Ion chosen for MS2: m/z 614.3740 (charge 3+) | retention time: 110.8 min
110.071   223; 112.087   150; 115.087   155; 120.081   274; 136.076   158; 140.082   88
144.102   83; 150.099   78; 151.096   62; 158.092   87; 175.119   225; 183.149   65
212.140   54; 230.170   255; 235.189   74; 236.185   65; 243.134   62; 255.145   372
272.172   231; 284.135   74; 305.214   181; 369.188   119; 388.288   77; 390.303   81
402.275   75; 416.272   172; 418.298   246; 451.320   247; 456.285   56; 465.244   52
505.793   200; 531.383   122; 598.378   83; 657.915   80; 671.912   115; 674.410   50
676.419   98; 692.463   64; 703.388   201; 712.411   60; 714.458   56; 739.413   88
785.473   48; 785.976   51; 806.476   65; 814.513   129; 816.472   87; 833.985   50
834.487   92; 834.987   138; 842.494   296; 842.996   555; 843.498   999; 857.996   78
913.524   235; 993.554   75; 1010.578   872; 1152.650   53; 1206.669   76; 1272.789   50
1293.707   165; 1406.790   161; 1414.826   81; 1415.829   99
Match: (+304.21)-ILSGRPPLGFLNPR, 0.99
Molecular formula: C79[13C]7H142N22[15N]2O20
Calculated mass: 1840.1008 Da
Precursor mass error: -0.3 ppm
Bond coverage: 10 of 13
Organism: Homo sapiens
Order taken from the database: S3-R5, L11-N12
Peak assignments: immonium R-NH3 (112.087); immonium F (120.081); y1-NH3 (158.092); y1 (175.119); y2-NH3 (255.145); y2 (272.172); cleaved tag (305.214); y3-NH3 (369.188); a1 (390.303); b5++ (416.272); b1 (418.298); b6-NH3++ (456.285); y9++ (505.793); b2 (531.383); b9++ (598.378); b10++ (671.912); y6 (703.388); y13++ (712.411); b12++ (785.473); b12++ M+1 (785.976); b5-NH3 (814.513); y7 (816.472); y8 (913.524); y9-NH3 (993.554); y9 (1010.578); y11-NH3 (1206.669); y12-NH3 (1293.707); y13-NH3 (1406.790)

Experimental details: Biological source: Homo sapiens. Digestion: trypsin. The peptide ions were fragmented by HCD; the mass spectrometer was Orbitrap Exploris 480.